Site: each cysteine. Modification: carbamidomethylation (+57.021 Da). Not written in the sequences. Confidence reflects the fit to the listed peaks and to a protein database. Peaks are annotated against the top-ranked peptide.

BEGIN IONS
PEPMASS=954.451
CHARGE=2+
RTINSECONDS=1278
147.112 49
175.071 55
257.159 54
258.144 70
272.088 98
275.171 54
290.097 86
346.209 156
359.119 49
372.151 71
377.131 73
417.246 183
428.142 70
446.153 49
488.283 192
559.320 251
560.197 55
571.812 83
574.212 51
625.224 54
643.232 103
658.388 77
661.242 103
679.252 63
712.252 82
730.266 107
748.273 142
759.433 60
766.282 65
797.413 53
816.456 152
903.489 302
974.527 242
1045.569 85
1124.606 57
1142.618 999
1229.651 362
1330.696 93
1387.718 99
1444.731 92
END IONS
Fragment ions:
147.112 → y1
175.071 → b2
257.159 → y2-H2O
258.144 → y2-NH3
272.088 → b3-H2O
275.171 → y2
290.097 → b3
346.209 → y3
359.119 → b4-H2O
377.131 → b4
417.246 → y4
446.153 → b5-H2O
488.283 → y5
559.320 → y6
560.197 → b7-H2O
571.812 → y13(2+)
658.388 → y7
661.242 → b8-H2O
679.252 → b8
748.273 → b9-H2O
759.433 → y8
766.282 → b9
816.456 → y9
903.489 → y10
974.527 → y11
1045.569 → y12
1124.606 → y13-H2O
1142.618 → y13
1229.651 → y14
1330.696 → y15
1387.718 → y16
1444.731 → y17
Peptide: SSDSSGGTSPAASGTVAAAAQK
Chance of being right: 99%
Modifications: none
Chemical formula: C75H126N24O34
Calculated monoisotopic mass: 1906.8868 Da
Bond coverage: 20 of 21
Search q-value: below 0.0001
Protein match: Serine protease, heat shock protein (FRAAL0094, Q0RUG4)
Measured neutral mass: 1906.887 Da

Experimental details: Source species: Frankia alni ACN14a. Experimental condition: strain: ACN14a. Proteins were digested with trypsin. Tandem mass spectra were obtained on Q Exactive.